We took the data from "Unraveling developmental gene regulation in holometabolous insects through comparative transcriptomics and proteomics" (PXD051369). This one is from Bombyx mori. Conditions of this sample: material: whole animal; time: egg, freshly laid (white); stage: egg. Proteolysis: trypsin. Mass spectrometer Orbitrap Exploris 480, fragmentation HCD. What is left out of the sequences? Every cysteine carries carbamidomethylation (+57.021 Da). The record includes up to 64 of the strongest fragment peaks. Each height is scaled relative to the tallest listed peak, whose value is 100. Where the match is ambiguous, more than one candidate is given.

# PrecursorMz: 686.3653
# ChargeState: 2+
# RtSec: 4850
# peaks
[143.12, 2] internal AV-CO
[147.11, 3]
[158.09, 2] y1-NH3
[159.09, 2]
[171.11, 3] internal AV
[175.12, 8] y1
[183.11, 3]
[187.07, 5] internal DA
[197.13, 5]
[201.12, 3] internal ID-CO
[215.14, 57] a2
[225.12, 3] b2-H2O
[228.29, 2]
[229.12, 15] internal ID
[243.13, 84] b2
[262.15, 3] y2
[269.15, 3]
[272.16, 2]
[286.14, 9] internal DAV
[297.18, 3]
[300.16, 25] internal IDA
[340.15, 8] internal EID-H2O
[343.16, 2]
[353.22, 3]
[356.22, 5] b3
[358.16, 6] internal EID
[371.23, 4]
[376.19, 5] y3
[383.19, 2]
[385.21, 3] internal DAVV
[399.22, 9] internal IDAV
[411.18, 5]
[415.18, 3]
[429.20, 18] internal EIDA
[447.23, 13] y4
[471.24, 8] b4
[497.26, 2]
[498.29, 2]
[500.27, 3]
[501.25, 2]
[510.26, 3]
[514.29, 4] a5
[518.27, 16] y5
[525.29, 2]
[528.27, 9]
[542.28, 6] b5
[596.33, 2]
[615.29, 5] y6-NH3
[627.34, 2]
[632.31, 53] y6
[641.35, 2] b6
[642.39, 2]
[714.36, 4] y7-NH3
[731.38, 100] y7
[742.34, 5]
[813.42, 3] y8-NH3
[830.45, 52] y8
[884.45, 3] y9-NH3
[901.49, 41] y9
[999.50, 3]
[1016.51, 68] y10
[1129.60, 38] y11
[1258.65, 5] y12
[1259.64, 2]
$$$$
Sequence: LEIDAVVNAANSR, very high
PTMs: none; Monoisotopic mass: 1370.7154 Da; Protein match: LRP16 protein (732954, Q1HPZ5); Location: 121-133; Protein's organism: Bombyx mori; Stretches of unproven order: none